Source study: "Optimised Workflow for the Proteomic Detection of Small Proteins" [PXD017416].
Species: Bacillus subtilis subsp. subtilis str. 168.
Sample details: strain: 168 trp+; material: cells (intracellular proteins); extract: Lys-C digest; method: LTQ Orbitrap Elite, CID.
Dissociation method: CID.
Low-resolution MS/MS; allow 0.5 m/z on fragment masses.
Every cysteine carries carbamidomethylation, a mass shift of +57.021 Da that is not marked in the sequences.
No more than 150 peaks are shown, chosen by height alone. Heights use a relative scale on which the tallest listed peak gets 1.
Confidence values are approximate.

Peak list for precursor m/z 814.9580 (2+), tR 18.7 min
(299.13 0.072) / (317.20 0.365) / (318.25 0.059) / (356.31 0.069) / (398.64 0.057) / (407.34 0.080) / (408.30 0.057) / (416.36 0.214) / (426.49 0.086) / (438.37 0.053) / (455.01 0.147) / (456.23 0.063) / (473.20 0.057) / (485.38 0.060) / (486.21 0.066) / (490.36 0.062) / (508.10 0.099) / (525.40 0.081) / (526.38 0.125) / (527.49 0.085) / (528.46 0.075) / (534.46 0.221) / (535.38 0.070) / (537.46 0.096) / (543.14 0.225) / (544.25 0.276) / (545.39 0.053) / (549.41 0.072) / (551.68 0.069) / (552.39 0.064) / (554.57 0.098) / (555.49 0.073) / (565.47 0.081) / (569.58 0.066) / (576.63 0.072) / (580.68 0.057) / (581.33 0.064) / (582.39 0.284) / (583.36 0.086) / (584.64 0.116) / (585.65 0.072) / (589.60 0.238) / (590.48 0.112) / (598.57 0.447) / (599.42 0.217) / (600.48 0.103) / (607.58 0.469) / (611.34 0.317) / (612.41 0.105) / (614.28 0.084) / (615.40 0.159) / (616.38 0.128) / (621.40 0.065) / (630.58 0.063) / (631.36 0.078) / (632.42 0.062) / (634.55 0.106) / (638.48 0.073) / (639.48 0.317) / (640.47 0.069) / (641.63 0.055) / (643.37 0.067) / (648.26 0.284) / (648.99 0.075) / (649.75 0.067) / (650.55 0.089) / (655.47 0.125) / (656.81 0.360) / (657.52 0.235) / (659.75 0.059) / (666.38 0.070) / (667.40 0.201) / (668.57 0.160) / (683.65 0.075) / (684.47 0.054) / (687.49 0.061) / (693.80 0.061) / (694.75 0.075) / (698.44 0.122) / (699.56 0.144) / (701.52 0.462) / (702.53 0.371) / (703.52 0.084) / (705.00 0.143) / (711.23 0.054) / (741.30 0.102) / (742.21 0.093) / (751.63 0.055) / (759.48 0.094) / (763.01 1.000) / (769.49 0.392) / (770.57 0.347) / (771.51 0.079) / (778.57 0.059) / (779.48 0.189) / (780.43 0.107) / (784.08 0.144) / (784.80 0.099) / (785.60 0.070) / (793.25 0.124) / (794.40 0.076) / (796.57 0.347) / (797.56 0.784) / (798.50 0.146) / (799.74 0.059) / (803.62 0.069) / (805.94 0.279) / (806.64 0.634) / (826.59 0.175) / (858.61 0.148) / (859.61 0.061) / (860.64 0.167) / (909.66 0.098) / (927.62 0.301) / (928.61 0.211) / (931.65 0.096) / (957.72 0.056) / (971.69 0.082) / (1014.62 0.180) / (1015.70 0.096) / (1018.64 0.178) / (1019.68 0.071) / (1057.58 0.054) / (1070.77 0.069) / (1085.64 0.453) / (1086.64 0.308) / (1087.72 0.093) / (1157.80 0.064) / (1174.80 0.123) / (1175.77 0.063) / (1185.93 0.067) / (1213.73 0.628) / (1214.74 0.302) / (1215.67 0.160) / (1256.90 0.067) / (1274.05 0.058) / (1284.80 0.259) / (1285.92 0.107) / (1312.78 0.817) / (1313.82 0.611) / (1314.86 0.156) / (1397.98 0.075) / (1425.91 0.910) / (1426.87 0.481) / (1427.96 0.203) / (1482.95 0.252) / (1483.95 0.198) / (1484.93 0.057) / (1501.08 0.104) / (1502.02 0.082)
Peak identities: 1425.91 = b15, 1312.78 = b14, 1213.73 = b13, 1313.82 = b14+i, 1426.87 = b15+i, 607.58 = b13²⁺, 1085.64 = b12, 769.49 = b8, 702.53 = y7, 317.20 = y3, 611.34 = b6, 1086.64 = b12+i, 1214.74 = b13+i, 927.62 = b10, 805.94 = parent-H2O²⁺, 1284.80 = a14, 1482.95 = b16, 416.36 = y4, 928.61 = b10+i, 1483.95 = b16+i, 1014.62 = b11, 1018.64 = y11, 826.59 = b9, 860.64 = y9, 615.40 = y6, 526.38 = y5-H2O, 1174.80 = y12, 698.44 = b7, 612.41 = b6+i, 909.66 = b10-H2O, 1015.70 = b11+i, 931.65 = y10, 703.52 = y7+i, 1019.68 = y11+i, 803.62 = y8, 356.31 = b4, 1157.80 = y12-NH3, 1175.77 = y12+i, 438.37 = b5-NH3
Proposed peptides:
* GGQLVRSAGTSAQVLGK (almost certain)
Calculated mass: 1627.9006 Da; Precursor error: +0.5 ppm; Share of listed intensity explained: 41%; Backbone bonds with an ion: 13 of 16; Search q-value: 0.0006; Residues whose order the peaks leave open: G1-L4